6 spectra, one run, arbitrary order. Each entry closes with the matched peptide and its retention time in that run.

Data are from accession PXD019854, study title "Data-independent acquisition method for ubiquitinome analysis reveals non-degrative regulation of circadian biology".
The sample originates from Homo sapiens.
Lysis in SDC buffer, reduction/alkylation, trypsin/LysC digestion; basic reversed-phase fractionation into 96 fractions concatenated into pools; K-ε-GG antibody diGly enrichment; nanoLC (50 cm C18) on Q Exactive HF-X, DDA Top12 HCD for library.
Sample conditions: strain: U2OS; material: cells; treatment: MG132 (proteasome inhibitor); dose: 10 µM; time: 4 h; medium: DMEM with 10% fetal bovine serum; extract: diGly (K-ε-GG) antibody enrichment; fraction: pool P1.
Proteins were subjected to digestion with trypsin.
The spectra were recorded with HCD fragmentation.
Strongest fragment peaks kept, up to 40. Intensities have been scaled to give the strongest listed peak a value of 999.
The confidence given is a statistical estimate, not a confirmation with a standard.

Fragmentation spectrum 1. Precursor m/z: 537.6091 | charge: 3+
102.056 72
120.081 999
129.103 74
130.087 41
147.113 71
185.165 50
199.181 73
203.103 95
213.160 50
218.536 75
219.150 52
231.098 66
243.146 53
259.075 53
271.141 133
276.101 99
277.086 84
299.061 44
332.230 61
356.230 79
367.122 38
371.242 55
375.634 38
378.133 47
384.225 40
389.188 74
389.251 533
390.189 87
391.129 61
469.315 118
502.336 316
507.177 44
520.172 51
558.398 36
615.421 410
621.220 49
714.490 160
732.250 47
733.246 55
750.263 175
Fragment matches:
mz,ion
102.056,immonium E
120.081,immonium F
129.103,y1-H2O
130.087,y1-NH3
147.113,y1
185.165,int VL-CO
203.103,a2
213.160,int VL
231.098,b2
259.075,int EM(+15.99)-H2O
277.086,int EM(+15.99)
356.230,int IK(+114.04)
371.242,y2-H2O
378.133,b3
389.251,y2
391.129,int M(+15.99)EN
469.315,int LIK(+114.04)
502.336,y3
507.177,b4
520.172,int EM(+15.99)EN
615.421,y4
621.220,b5
714.490,y5
732.250,b6-H2O
750.263,b6
Possible sequences:
- TEM(+15.99)ENEFVLIK(+114.04)K	firm
Retention time: 55.8 min

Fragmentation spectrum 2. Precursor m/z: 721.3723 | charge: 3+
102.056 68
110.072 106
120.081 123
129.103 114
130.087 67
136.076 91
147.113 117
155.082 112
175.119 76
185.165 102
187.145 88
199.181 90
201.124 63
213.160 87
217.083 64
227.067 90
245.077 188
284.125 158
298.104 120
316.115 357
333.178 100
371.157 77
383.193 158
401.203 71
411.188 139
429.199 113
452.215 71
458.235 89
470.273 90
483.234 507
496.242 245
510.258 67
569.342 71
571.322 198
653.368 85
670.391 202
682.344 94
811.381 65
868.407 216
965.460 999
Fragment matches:
mz,ion
102.056,a1
129.103,y1-H2O
130.087,y1-NH3
136.076,immonium Y
147.113,y1
155.082,int PG
185.165,int LV-CO
201.124,int VT
213.160,int LV
217.083,a2
227.067,b2-H2O
245.077,b2
284.125,int PGE
298.104,b3-H2O
316.115,b3
333.178,y3
371.157,int PGES
383.193,int VPGE
401.203,a4
411.188,b4-H2O
429.199,b4
458.235,int TK(+114.04)N
470.273,int K(+114.04)NL
483.234,y9²⁺
496.242,y4
510.258,b5-H2O
569.342,int K(+114.04)NLV
571.322,int TK(+114.04)NL
682.344,y6
811.381,y7
868.407,y8
965.460,y9
Possible sequences:
- EDALVTK(+114.04)NLVPGESVYGEK	firm
Retention time: 69.8 min

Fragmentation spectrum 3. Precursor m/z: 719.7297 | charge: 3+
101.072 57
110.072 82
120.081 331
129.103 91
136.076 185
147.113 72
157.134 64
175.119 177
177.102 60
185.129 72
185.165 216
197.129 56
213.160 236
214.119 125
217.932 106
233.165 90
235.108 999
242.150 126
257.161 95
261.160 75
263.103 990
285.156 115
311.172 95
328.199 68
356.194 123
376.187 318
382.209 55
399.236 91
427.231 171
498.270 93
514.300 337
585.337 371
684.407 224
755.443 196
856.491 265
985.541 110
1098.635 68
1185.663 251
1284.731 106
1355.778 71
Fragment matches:
mz,ion
120.081,immonium F
157.134,int LA-CO
175.119,y1
185.129,int LA
214.119,int GGV
233.165,int FL-CO
235.108,a2
242.150,int LAG
261.160,int FL
263.103,b2
285.156,int AGGV
376.187,b3
399.236,y3-H2O
514.300,y4
585.337,y5
684.407,y6
755.443,y7
856.491,y8
1098.635,y9
1185.663,y10
1284.731,y11
1355.778,y12
Possible sequences:
- DFLAGGVAAAVSK(+114.04)TAVAPIER	firm
Retention time: 81.6 min

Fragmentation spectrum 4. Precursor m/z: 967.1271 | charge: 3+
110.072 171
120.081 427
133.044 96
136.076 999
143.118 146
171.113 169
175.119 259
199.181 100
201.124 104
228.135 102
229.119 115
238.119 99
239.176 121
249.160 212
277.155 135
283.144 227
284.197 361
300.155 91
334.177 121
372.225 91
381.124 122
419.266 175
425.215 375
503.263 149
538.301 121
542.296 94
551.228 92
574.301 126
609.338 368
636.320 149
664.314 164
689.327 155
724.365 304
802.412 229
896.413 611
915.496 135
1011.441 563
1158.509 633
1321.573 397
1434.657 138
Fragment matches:
mz,ion
120.081,immonium F
133.044,immonium C(cam)
136.076,immonium Y
143.118,a2
171.113,b2
175.119,y1
201.124,int IS
229.119,int DI
249.160,int LY-CO
277.155,int LY
284.197,b3
300.155,int ADI
334.177,int GLY
381.124,int YGC(+57.02)
425.215,y3
503.263,int PYK(+114.04)
538.301,y4
542.296,int K(+114.04)ADI
574.301,int PYK(+114.04)A
609.338,y5
636.320,a6
664.314,b6
689.327,int PYK(+114.04)AD
724.365,y6
802.412,int PYK(+114.04)ADI
896.413,y8
1011.441,y9
1158.509,y10
1321.573,y11
1434.657,y12
Possible sequences:
- LGLYGC(+57.02)PYK(+114.04)ADILYFDGDDAISYR	firm
Retention time: 85.8 min

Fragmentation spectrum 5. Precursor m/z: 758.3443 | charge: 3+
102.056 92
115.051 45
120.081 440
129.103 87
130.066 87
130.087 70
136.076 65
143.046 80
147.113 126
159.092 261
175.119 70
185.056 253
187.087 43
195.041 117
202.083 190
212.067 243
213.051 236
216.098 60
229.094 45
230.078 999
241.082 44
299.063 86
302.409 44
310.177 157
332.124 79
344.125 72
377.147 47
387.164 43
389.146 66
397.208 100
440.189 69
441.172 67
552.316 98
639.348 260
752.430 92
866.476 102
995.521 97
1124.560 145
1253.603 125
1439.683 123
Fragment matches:
mz,ion
102.056,immonium E
115.051,int GG
120.081,immonium F
129.103,y1-H2O
130.087,y1-NH3
136.076,immonium Y
147.113,y1
159.092,immonium W
202.083,a2
212.067,b2-H2O
213.051,b2-NH3
216.098,int NT
229.094,int GGN
230.078,b2
310.177,y2
377.147,b3
552.316,y3
639.348,y4
752.430,y5
866.476,y6
995.521,y7
1124.560,y8
1253.603,y9
1439.683,y10
Possible sequences:
- DNFGGGNTAWEEENLSK(+114.04)YK	firm
Retention time: 63.9 min

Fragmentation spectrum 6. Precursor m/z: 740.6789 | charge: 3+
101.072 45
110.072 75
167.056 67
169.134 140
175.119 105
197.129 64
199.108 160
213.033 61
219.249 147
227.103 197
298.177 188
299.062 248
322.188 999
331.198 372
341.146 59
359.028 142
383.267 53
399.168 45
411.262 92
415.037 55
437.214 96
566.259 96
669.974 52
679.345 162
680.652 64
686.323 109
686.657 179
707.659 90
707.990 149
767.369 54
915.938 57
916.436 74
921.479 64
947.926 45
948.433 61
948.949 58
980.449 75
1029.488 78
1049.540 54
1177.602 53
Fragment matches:
mz,ion
101.072,immonium Q
110.072,immonium H
169.134,a2
175.119,y1
197.129,b2
199.108,int PE-CO
227.103,int PE
298.177,a3
322.188,y2
341.146,int PEN
437.214,y3
566.259,y4
679.345,y5
707.659,y16³⁺
707.990,y16³⁺ isotope
915.938,y14-CH4SO²⁺
916.436,y14-CH4SO²⁺ isotope
921.479,y6
947.926,y14²⁺
948.433,y14²⁺ isotope
1049.540,y7
1177.602,y8
Possible sequences:
- VPENTM(+15.99)HAM(+15.99)QQK(+114.04)LEDFR	firm
Retention time: 37.2 min